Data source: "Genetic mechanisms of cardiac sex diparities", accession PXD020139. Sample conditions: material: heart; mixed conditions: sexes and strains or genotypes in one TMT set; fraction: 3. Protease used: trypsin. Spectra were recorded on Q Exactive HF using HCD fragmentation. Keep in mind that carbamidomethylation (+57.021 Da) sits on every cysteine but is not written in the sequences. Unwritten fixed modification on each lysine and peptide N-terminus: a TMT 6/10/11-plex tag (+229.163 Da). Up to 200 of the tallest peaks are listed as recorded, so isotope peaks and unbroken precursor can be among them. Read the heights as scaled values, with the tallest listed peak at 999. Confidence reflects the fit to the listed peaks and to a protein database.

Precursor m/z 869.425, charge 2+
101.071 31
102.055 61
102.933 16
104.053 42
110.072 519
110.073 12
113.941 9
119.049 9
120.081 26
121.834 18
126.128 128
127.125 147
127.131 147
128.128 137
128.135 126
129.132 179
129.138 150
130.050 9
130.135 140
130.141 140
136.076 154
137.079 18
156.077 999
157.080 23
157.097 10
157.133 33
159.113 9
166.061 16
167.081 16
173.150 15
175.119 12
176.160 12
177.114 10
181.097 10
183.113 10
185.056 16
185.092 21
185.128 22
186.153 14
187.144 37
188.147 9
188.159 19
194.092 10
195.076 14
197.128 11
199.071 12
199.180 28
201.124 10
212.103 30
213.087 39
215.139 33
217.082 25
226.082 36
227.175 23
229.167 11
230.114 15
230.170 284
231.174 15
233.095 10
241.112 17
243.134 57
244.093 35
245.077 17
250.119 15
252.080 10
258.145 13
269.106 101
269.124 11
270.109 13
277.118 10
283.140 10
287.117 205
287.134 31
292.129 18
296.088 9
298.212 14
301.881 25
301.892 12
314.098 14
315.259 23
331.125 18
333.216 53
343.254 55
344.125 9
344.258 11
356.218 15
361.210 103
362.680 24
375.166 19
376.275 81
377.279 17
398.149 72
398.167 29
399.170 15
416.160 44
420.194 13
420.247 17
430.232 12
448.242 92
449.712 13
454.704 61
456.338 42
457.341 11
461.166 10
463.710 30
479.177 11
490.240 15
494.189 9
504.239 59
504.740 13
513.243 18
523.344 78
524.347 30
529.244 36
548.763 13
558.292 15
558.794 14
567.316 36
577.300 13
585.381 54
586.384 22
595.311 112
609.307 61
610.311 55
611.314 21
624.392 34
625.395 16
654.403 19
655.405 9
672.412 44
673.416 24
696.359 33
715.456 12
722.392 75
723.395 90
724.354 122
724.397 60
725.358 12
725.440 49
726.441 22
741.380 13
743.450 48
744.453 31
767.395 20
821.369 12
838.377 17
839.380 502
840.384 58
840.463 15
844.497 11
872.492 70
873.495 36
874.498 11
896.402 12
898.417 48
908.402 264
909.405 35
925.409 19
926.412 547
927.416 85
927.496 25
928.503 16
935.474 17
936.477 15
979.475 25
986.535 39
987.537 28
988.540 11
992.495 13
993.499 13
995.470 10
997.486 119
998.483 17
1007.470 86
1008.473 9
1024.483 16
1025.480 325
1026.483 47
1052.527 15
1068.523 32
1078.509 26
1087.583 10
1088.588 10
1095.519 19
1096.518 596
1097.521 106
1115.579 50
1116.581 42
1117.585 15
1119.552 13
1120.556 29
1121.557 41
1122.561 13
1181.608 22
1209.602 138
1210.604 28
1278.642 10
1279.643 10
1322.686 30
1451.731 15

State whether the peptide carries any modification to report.
No, there is none to report.

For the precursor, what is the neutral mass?
1736.835 Da, which is the difference m/z − 1.00728 multiplied by 2.

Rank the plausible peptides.
MSFEDSVAILEMH
Posterior probability: 99%

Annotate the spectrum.
* 156.08 = y1
* 287.12 = y2
* 416.16 = y3
* 529.24 = y4
* 361.21 = b1
* 448.24 = b2
* 595.31 = b3
* 724.35 = b4
* 839.38 = b5
* 926.41 = b6
* 1025.48 = b7
* 1096.52 = b8
* 1209.60 = b9
* 1322.69 = b10
* 1451.73 = b11
* 269.11 = y2-H2O
* 398.15 = y3-H2O
* 430.23 = b2-H2O
* 577.30 = b3-H2O
* 821.37 = b5-H2O
* 908.40 = b6-H2O
* 1007.47 = b7-H2O
* 1078.51 = b8-H2O
* 333.22 = a1
* 420.25 = a2
* 567.32 = a3
* 696.36 = a4
* 898.42 = a6
* 997.49 = a7
* 1068.52 = a8
* 1181.61 = a9
* 157.13 = internal AI-CO
* 185.13 = internal AI
* 199.18 = internal IL-CO
* 215.14 = internal LE-CO
* 217.08 = internal ED-CO
* 227.18 = internal IL
* 243.13 = internal LE
* 245.08 = internal ED
* 258.15 = internal SVA
* 277.12 = internal FE
* 298.21 = internal AIL
* 356.22 = internal ILE
* 479.18 = internal SFED
* 102.06 = imm(E)
* 104.05 = imm(M)
* 110.07 = imm(H)
* 120.08 = imm(F)
* 230.17 = intact tag
* 126.13 = reporter
* 127.13 = reporter
* 127.13 = reporter
* 128.13 = reporter
* 128.14 = reporter
* 129.13 = reporter
* 129.14 = reporter
* 130.14 = reporter
* 130.14 = reporter
* 157.08 = y1 iso1
* 231.17 = intact tag iso1
* 270.11 = y2-H2O iso1
* 725.36 = b4 iso1
* 840.38 = b5 iso1
* 909.41 = b6-H2O iso1
* 927.42 = b6 iso1
* 998.48 = a7 iso1
* 1008.47 = b7-H2O iso1
* 1026.48 = b7 iso1
* 1097.52 = b8 iso1
* 1210.60 = b9 iso1

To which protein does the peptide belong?
Titin (Ttn, A2ASS6), residues 8242 to 8254.

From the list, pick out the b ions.
b1, b2, b3, b4, b5, b6, b7, b8, b9, b10 and b11.

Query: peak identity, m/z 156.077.
For m/z 156.077, the assignment is y1: the last residue (H), charge 1+.

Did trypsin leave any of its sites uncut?
None were missed.